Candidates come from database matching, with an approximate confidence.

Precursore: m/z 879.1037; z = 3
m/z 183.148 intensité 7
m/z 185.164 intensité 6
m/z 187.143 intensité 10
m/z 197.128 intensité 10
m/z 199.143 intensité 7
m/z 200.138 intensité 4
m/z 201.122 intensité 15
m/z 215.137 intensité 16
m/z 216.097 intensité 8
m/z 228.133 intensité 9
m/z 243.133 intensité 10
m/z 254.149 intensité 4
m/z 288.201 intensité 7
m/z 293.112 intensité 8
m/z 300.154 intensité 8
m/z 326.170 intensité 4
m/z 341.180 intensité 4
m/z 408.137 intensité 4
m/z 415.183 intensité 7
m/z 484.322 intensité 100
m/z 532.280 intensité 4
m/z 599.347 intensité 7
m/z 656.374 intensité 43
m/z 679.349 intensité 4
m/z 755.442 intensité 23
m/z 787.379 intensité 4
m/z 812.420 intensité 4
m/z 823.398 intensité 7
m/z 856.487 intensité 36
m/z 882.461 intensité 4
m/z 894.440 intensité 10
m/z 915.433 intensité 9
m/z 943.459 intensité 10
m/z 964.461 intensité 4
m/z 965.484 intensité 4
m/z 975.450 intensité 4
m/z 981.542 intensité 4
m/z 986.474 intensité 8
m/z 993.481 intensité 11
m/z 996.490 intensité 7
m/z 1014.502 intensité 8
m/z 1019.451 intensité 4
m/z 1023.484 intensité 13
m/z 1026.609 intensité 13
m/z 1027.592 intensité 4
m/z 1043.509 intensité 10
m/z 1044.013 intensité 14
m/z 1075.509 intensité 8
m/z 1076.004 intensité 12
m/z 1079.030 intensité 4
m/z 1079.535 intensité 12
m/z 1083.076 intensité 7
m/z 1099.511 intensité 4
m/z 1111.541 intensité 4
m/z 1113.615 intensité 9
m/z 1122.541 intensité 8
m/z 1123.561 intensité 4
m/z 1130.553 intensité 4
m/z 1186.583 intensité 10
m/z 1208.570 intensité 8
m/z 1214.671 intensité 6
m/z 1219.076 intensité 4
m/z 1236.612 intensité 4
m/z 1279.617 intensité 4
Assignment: LEGDTASIQVYEDTSGLTVGDPVLR
Chance of being right: 0.90
Chemical formula: C113H183N29O43
Theoretical neutral mass: 2634.3025 Da
Error: -5.0 ppm
Measured neutral mass: 2634.289 Da
Order not fixed by the main ion series: L1-E2, T5-I8, Y11-D13, S15-L17, P22-V23, L24-R25
Peak labels: 484.322 y4; 656.374 y6; 856.487 y8; 755.442 y7; 215.137 a2; 201.122 internal-SI; 197.128 internal-PV; 243.133 b2; 1113.615 y11; 915.433 b9; 228.133 internal-QV; 1014.502 b10; 293.112 internal-YE; 300.154 b3; 415.183 b4; 599.347 y5; 288.201 y2; 996.490 b10-H2O; 1214.671 y12; 408.137 internal-YED; 200.138 internal-QV-CO; 787.379 b8

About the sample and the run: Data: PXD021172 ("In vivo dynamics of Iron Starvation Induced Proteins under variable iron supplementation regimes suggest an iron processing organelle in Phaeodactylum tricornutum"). The biological material was derived from Phaeodactylum tricornutum. Sample conditions: material: cells. Cleaved with trypsin. Spectra from Q Exactive Plus.